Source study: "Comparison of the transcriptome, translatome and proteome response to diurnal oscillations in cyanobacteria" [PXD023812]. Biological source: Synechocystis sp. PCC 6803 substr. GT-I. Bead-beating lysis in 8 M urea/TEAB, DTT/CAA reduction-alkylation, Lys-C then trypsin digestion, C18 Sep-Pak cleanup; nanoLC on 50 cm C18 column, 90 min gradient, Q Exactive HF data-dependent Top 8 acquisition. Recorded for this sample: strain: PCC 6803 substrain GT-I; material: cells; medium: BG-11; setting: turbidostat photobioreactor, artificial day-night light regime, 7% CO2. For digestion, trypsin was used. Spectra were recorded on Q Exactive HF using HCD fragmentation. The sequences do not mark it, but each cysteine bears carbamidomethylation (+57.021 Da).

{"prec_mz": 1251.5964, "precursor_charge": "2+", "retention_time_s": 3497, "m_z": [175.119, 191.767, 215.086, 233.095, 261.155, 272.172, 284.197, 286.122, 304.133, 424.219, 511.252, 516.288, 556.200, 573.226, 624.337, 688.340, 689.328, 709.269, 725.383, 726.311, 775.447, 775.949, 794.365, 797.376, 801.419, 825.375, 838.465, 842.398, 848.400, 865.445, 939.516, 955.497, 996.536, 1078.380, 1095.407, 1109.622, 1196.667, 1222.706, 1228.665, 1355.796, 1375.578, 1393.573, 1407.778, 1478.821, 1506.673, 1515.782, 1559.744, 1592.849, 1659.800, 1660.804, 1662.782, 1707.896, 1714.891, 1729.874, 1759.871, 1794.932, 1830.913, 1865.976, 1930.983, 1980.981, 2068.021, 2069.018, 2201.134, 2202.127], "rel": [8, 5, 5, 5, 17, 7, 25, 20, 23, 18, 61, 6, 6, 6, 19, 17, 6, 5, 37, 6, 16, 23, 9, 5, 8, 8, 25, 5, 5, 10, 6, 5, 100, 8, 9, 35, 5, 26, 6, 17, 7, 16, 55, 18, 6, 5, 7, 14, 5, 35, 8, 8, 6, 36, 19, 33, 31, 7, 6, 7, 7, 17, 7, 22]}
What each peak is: 215.086 b2-H2O, 233.095 b2, 261.155 y2, 284.197 int. LIG, 286.122 b3-H2O, 304.133 b3, 424.219 y3, 511.252 y4, 624.337 y5, 725.383 y6, 838.465 y7, 939.516 y8, 996.536 y9, 1078.380 b11-NH3, 1095.407 b11, 1109.622 y10, 1222.706 y11, 1375.578 b14-H2O, 1393.573 b14, 1407.778 y13, 1478.821 y14, 1506.673 b15, 1592.849 y15, 1707.896 y16, 1794.932 y17, 1865.976 y18, 1980.981 y19, 2068.021 y20, 2069.018 y20+i
Peptide call: MTAMSN[+0.9840]ASDNAGQLIGTLTLSYNK
Reliability: very strong, 98%
Modifications: deamidation on N6
Calculated monoisotopic mass: 2501.1778 Da
Share of listed intensity explained: 62%
Bond coverage: 20 of 23
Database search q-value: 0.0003
Source protein: ATP synthase gamma chain (atpG, P17253)
Protein's organism: Synechocystis sp.
Measured neutral mass: 2501.178 Da
Order not fixed by the main ion series: M1-T2, G12-Q13, N23-K24